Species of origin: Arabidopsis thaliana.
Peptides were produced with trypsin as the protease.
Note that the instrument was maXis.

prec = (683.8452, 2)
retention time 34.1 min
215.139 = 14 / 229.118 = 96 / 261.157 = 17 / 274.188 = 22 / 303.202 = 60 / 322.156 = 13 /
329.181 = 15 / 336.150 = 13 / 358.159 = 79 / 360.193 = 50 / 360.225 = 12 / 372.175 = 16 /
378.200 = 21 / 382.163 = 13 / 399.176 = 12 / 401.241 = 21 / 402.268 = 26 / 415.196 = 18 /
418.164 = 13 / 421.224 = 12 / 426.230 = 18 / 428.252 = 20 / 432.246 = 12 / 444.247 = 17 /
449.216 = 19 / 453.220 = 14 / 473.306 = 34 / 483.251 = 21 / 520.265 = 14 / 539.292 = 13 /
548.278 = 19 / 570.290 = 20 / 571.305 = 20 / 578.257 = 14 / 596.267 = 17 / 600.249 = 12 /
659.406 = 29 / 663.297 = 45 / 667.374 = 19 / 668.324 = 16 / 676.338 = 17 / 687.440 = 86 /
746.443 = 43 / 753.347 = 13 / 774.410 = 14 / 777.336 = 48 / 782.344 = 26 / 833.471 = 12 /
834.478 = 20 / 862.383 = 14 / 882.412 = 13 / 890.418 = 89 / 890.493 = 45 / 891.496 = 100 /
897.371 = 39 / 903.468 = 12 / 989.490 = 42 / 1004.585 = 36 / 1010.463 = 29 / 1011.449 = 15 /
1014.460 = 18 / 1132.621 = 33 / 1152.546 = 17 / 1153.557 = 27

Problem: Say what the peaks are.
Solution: 215.14 = b2, 360.19 = b3-18, 378.20 = b3, 548.28 = y5, 663.30 = y6, 777.34 = y7, 890.42 = y8, 989.49 = y9, 1152.55 = y10

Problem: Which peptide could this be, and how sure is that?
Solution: LTYVLNDANDTK (0.99)